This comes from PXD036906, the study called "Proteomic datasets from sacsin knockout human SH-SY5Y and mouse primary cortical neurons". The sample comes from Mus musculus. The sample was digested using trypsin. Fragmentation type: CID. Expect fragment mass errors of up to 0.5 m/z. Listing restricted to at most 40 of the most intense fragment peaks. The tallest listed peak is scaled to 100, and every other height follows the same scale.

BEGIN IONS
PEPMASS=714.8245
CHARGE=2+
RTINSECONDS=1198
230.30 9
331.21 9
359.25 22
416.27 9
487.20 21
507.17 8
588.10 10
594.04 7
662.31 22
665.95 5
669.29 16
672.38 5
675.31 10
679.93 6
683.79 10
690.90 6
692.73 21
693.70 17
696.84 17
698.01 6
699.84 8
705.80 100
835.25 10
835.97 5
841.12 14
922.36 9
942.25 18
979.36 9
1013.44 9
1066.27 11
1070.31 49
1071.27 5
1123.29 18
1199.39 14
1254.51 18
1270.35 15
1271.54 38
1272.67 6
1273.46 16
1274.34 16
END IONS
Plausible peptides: {"[+229.1629]-EGATSC[+57.0215]SGSGMR": "very strong, 99%"}
Modifications: a TMT 6/10/11-plex tag on the N-terminus and carbamidomethylation on C6
Chemical formula: C51[13C]4H94N17[15N]O22S2
Error: +0.6 ppm
Explained intensity: 59%
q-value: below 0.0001
Organism: Mus musculus
Measured neutral mass: 1427.634 Da
Peak annotations: 331.21 = a(1), 359.25 = b(1), 416.27 = b(2), 487.20 = b(3), 507.17 = y(5), 588.10 = b(4), 594.04 = y(6), 675.31 = b(5), 705.80 = p-H2O²⁺, 835.25 = b(6), 841.12 = y(8), 922.36 = b(7), 942.25 = y(9), 979.36 = b(8), 1013.44 = y(10), 1066.27 = b(9), 1070.31 = y(11), 1071.27 = y(11) iso1, 1123.29 = b(10), 1254.51 = b(11)